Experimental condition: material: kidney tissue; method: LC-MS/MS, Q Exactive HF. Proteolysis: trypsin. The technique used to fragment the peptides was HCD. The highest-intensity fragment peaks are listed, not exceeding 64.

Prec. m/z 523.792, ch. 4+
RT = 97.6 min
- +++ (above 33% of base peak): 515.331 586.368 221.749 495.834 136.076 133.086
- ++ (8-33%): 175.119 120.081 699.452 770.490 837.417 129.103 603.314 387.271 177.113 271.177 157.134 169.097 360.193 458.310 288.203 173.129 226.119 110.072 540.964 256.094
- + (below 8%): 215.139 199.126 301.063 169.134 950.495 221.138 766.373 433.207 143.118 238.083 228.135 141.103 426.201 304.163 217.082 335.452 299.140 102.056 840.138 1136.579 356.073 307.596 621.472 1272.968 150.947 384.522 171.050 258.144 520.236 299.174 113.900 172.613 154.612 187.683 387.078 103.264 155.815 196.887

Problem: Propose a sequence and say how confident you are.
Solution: DKPVYYALEGSVAIAGAVIR (99%)

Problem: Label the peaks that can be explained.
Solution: {"102.06": "immonium E", "136.08": "immonium Y", "175.12": "y1", "226.12": "b2-H2O", "228.14": "internal GAV", "258.14": "internal SVA", "271.18": "y2-NH3", "288.20": "y2", "299.17": "internal AGAV", "360.19": "internal PVY", "387.27": "y3", "426.20": "internal VYY", "458.31": "y4", "515.33": "y5", "586.37": "y6", "603.31": "b5", "699.45": "y7", "766.37": "b6", "770.49": "y8", "837.42": "b7", "950.50": "b8"}

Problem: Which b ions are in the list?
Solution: b5, b6, b7 and b8.